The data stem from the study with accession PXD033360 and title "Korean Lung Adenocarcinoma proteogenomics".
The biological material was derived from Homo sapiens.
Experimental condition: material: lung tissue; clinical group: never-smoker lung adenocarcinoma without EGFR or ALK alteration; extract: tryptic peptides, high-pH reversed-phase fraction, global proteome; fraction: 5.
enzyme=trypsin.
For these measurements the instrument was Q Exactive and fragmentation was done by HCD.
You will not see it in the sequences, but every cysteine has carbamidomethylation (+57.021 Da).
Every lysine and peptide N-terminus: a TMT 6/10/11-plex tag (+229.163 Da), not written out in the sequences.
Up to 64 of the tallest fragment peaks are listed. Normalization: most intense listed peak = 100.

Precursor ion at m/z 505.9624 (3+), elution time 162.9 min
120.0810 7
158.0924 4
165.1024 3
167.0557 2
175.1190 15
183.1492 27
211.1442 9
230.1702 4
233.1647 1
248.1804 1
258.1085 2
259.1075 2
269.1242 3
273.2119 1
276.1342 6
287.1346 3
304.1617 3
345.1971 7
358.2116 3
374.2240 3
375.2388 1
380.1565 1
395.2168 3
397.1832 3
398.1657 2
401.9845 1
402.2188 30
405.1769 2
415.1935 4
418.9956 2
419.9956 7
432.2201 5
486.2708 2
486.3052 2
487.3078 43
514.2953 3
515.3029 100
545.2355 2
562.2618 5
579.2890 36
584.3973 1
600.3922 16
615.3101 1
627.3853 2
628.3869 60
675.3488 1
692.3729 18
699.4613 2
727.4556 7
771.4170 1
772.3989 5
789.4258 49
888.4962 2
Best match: DGLIVPIFQER, 0.99
PTMs: only the fixed ones
Formula: C67[13C]4H115N16[15N]O19
Calculated mass: 1514.8660 Da
Error: -0.4 ppm
Explained intensity: 92%
Bonds covered: 10 of 10
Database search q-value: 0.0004
Species: Homo sapiens
Neutral mass: 1514.865 Da
Order not shown by the fragments: none
Assigned peaks:
Imm-F	120.0810
y1-NH3	158.0924
y1	175.1190
internal PI-CO	183.1492
internal PI	211.1442
cleaved tag	230.1702
internal QE	258.1085
internal FQ	276.1342
y2-NH3	287.1346
y2	304.1617
b1	345.1971
internal PIF	358.2116
a2	374.2240
y6^2+	395.2168
b2	402.2188
internal FQE	405.1769
y3-NH3	415.1935
y3	432.2201
internal PIFQ	486.2708
a3	487.3078
b3	515.3029
y4-NH3	562.2618
y4	579.2890
a4	600.3922
internal PIFQE	615.3101
b4	628.3869
y5-NH3	675.3488
y5	692.3729
a5	699.4613
b5	727.4556
y6-H2O	771.4170
y6-NH3	772.3989
y6	789.4258
y7	888.4962